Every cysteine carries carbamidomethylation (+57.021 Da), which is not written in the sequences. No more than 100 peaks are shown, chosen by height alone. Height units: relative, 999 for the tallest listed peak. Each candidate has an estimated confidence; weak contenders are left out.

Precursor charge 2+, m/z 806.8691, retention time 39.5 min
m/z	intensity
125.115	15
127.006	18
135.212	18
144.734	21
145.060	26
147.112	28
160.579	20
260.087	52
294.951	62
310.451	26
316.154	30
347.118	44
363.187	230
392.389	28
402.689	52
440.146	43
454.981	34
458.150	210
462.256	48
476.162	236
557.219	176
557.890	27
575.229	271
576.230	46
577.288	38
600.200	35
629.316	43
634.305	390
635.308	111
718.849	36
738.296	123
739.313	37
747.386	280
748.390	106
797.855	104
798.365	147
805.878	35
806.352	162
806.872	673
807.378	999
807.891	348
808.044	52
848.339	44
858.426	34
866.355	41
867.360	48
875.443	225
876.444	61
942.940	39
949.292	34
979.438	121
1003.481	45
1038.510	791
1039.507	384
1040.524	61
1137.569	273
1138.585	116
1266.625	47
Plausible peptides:
- SGDSEVYQLGDVSQ(deam)K (prob. 99%)
Explained intensity: 81%
Backbone bonds with an ion: 12 of 14
Neutral mass: 1611.724 Da
Labelled peaks: 147.112 [y1]; 363.187 [y3]; 462.256 [y4]; 577.288 [y5]; 634.305 [y6]; 747.386 [y7]; 875.443 [y8]; 1038.510 [y9]; 1137.569 [y10]; 1266.625 [y11]; 145.060 [b2]; 260.087 [b3]; 347.118 [b4]; 476.162 [b5]; 575.229 [b6]; 738.296 [b7]; 866.355 [b8]; 979.438 [b9]; 858.426 [y8-NH3]; 458.150 [b5-H2O]; 557.219 [b6-H2O]; 848.339 [b8-H2O]; 797.855 [precursor-H2O 2+]; 798.365 [precursor-NH3 2+]; 806.872 [precursor 2+]; 576.230 [b6 13C]; 635.308 [y6 13C]; 748.390 [y7 13C]; 807.378 [precursor 2+ 13C]; 876.444 [y8 13C]; 1039.507 [y9 13C]

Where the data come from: The sample was prepared from Homo sapiens. Proteins were cut into peptides with trypsin. How were the ions fragmented? By HCD.